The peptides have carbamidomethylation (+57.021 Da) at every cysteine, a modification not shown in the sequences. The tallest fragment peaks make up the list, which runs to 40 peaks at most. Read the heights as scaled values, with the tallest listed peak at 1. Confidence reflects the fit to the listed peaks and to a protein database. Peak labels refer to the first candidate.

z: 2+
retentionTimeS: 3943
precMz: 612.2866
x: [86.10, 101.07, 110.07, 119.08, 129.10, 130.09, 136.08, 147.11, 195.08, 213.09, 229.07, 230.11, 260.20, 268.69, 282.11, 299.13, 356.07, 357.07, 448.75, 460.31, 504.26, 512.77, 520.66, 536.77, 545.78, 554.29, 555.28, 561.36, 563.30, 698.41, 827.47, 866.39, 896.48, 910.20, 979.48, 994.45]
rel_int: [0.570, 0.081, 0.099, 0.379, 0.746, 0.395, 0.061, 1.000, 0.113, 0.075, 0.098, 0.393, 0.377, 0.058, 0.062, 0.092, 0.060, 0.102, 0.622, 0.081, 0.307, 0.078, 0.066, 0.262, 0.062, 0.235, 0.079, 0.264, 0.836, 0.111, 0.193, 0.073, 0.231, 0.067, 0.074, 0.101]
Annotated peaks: 147.11 = y1 +K | 260.20 = y2 +L | 460.31 = y4 +SL | 561.36 = y5 +T | 698.41 = y6 +H | 827.47 = y7 +E | 994.45 = y8 +S(ph) | 230.11 = b2 +TQ | 129.10 = y1-H2O | 130.09 = y1-NH3 | 896.48 = y8-H3PO4 | 448.75 = y8-H3PO4^2 | 512.77 = y9-H3PO4^2 | 213.09 = b2-NH3 | 299.13 = b3-H3PO4 | 866.39 = b8-H3PO4 | 979.48 = b9-H3PO4 | 563.30 = p-H3PO4^2 | 86.10 = Imm-L/I | 101.07 = Imm-Q | 110.07 = Imm-H
What it could be:
1) TQS(ph)EHTSLLK (confidence 0.99)
Mods: phosphorylation on S3 | Elemental formula: C48H83N14O21P | Monoisotopic mass: 1222.5595 Da | Precursor mass error: -0.7 ppm | Intensity explained: 76% | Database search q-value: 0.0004 | Protein: Large ribosomal subunit protein eL33 (rpl-35A, P49180) | Position in protein: 33-42 | Measured neutral mass: 1222.559 Da

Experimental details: Material from Caenorhabditis elegans was analysed. Young adult worms sonicated in PTS buffer; biotinylated proteins enriched on streptavidin agarose; reduced, alkylated, trypsin digested, detergent removed, C18 desalted. The digest was prepared with trypsin. Instrument: Q Exactive HF (fragmentation by HCD).